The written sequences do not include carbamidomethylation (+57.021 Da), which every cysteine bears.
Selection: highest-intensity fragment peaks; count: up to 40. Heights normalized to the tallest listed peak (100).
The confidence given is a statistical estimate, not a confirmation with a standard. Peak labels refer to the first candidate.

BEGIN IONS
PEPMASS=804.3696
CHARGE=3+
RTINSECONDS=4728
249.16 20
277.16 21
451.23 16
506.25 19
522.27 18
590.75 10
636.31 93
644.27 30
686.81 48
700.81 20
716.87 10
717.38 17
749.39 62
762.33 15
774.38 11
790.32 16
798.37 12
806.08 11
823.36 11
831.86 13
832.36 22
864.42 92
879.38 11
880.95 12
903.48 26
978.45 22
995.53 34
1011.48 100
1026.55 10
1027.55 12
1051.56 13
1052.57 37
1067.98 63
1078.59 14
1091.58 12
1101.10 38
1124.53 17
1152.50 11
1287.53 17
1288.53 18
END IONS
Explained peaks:
mz,ion
249.16,a2
277.16,b2
451.23,y3
506.25,y8++
522.27,y4
636.31,y5
644.27,b11++
700.81,b12++
749.39,y6
762.33,a6
790.32,b6
798.37,p-H2O+++
831.86,b14++
832.36,b14++ M+1
864.42,y7
1011.48,y8
1067.98,y18++
1124.53,y19++
1287.53,b11
1288.53,b11 M+1
Proposed sequence: YIDCTHPVEDGIFDLNAFER
Probability correct: 99%
Mods: only the fixed ones
Precursor error: -1.2 ppm
Bond coverage: 10 of 19
Precursor neutral mass: 2410.087 Da
Residues the ladder does not order: D3-H6, P7-G11, F18-R20

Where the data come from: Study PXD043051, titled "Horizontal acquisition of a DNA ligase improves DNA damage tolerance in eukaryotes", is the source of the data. Sample source (organism): Adineta vaga. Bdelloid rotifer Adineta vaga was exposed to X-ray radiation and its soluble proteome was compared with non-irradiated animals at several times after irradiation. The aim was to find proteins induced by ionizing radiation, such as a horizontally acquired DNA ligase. The sample: material: whole animal soluble protein extract. Protein digestion was performed with trypsin. Instrument = timsTOF Pro.